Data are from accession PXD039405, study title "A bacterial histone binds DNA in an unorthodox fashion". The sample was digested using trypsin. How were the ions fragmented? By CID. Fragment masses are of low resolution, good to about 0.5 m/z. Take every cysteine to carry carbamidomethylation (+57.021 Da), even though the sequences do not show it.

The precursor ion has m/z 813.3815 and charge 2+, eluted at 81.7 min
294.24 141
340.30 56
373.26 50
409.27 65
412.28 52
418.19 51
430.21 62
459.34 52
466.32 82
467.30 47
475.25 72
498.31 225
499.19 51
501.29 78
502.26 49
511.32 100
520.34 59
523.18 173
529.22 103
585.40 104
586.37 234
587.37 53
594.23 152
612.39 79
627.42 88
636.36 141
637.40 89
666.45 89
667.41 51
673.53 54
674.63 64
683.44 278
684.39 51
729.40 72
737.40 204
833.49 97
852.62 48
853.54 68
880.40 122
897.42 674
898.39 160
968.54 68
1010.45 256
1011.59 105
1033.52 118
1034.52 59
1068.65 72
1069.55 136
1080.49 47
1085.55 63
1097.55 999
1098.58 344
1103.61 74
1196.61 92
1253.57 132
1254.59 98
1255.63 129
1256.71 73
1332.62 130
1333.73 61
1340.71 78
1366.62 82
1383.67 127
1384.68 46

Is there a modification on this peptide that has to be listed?
Yes. Present: oxidation on M14.

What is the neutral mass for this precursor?
1624.748 Da, where the mass equals 2 times (m/z − 1.00728).

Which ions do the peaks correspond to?
y2 +M(+15.99)K 294.24 | y3 +D 409.27 | y4 +N 523.18 | y5 +L 636.36 | y6 +T 737.40 | y7 +C 897.42 | y8 +I 1010.45 | y9 +S 1097.55 | y10 +V 1196.61 | y11 +G 1253.57 | y11^2 627.42 | y12 +S 1340.71 | b4 373.26 | b5 +G 430.21 | b6 +V 529.22 | b8 +SI 729.40 | b11 +CTL 1103.61 | b13 +ND 1332.62 | y7-NH3 880.40 | y9-NH3 1080.49 | b5-H2O 412.28 | b6-H2O 511.32 | b11-H2O 1085.55 | a6 501.29 | y7 M+1 898.39 | y8 M+1 1011.59 | y9 M+1 1098.58 | y11 M+1 1254.59 | b13 M+1 1333.73

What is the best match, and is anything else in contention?
- VGESGVSICTLNDM(+15.99)K, 99%